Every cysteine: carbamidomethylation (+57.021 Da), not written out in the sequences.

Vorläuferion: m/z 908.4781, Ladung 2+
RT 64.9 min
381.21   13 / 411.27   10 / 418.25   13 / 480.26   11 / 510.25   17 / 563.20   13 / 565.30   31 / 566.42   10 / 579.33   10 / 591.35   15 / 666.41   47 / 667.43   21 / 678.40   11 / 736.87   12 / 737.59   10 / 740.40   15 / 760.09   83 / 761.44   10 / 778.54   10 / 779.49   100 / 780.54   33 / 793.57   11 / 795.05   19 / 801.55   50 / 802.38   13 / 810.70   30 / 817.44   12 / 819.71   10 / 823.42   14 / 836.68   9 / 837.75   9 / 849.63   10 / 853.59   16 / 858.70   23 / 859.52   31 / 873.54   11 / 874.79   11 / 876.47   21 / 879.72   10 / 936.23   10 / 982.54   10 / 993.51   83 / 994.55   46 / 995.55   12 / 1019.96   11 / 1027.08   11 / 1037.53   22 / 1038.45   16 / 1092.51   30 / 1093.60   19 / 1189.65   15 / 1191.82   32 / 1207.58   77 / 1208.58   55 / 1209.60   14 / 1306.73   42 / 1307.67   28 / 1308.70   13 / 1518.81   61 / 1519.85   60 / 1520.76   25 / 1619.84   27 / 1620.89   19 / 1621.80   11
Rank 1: VPTPDVS[Formyl]VVDLTFTAAR
Chance of being right: 0.90
Other possibilities: none close
Modifications: formylation on S7
Elemental formula: C81H130N20O27
Calculated monoisotopic mass: 1814.9414 Da
Bond coverage: 10 of 16
Fragment assignments: y4 at 418.25; b5 at 510.25; y5 at 565.30; y5 isotope at 566.42; b6-H2O at 591.35; y6 at 666.41; y6 isotope at 667.43; y14^2+ at 760.09; y7-H2O at 761.44; y7 at 779.49; y7 isotope at 780.54; y15-H2O^2+ at 801.55; y15^2+ at 810.70; b8 at 823.42; y8-H2O at 876.47; y9 at 993.51; y9 isotope at 994.55; b10 at 1037.53; b10 isotope at 1038.45; y10 at 1092.51; y10 isotope at 1093.60; y11-H2O at 1189.65; y11 at 1207.58; y11 isotope at 1208.58; y12 at 1306.73; y12 isotope at 1307.67; y14 at 1518.81; y14 isotope at 1519.85; y15 at 1619.84; y15 isotope at 1620.89

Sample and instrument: The sample under study is from Trypanosoma cruzi Dm28c. Experimental condition: strain: Dm28c; genotype: wild type. The protease used was trypsin. These spectra were measured on LTQ Orbitrap XL ETD. Fragment masses are of low resolution, good to about 0.5 m/z.